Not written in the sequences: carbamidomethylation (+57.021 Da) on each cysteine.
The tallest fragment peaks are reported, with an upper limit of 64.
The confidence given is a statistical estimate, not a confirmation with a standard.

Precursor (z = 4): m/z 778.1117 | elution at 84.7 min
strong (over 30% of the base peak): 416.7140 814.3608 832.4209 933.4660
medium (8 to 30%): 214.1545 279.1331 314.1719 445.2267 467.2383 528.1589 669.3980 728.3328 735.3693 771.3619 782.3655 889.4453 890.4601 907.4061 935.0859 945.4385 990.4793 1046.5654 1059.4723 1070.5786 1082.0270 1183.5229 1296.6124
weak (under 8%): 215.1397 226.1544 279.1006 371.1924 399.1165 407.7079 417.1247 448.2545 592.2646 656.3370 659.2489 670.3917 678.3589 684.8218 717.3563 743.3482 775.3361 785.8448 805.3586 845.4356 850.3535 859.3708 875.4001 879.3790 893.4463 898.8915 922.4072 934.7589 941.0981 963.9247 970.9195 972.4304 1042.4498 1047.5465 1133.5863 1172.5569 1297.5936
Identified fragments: 592.2646 [b9++], 684.8218 [y11++], 728.3328 [y12++], 785.8448 [y13++], 805.3586 [y14-H2O++], 814.3608 [y14++], 875.4001 [y15-CH4SO++], 898.8915 [y15-NH3++], 907.4061 [y15++], 963.9247 [y16++], 1183.5229 [b9], 1296.6124 [b10]
Hits:
1) EKIENYQYDLWGDSTETNDHVM(ox)HLR, probability 90%
Mass error: +9.4 ppm; Intensity explained: 18%; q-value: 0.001; Protein: Ribosome biogenesis protein ERB1 (ERB1, Q04660); Position in protein: 301-325; Residues the ladder does not order: E1-D9, T15-R25

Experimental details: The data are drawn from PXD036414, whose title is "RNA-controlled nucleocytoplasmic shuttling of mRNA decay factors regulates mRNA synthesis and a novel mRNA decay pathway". Sampled organism(s): Saccharomyces cerevisiae. The sample: treatment: anti-FLAG pull-down (bait Xrn1-FLAG); extract: SDS-PAGE in-gel tryptic digest. Proteolysis was carried out with trypsin. Which instrument and fragmentation? Q Exactive and HCD.